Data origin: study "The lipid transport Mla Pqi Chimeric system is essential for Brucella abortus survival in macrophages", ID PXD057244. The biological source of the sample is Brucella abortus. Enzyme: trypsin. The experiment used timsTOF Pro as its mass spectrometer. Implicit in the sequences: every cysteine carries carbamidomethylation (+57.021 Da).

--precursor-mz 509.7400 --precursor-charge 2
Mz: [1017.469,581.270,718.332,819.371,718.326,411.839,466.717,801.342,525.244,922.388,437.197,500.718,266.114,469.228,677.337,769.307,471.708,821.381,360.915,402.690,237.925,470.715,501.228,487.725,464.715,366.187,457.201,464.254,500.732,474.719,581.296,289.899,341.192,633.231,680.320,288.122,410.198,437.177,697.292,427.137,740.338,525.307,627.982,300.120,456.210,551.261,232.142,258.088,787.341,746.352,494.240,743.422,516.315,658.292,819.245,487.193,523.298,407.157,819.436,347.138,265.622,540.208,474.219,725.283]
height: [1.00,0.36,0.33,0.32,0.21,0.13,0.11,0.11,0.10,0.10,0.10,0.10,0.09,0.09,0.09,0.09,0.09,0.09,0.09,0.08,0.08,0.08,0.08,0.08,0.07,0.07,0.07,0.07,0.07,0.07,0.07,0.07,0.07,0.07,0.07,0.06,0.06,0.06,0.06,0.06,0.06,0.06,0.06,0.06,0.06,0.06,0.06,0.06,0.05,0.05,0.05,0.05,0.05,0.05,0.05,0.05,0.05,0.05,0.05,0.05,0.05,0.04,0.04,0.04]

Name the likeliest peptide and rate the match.
AQTHSFN(deam)GR (confidence 0.95)

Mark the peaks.
232.142 y2 +GR | 494.240 y4 +FN(deam) | 581.270 y5 +S | 718.326 y6 +H | 819.371 y7 +T | 410.198 y7++ | 474.219 y8++ +Q | 525.244 b5 | 787.341 b7 +FN(deam) | 500.732 precursor-H2O++ | 501.228 precursor-NH3++ | 407.157 SFN(deam)G internal | 487.193 HSFN(deam) internal

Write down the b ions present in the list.
b5 and b7.

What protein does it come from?
DNA-directed RNA polymerase subunit beta (rpoB, Q57CP8), residues 2 to 10.

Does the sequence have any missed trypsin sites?
The peptide contains none.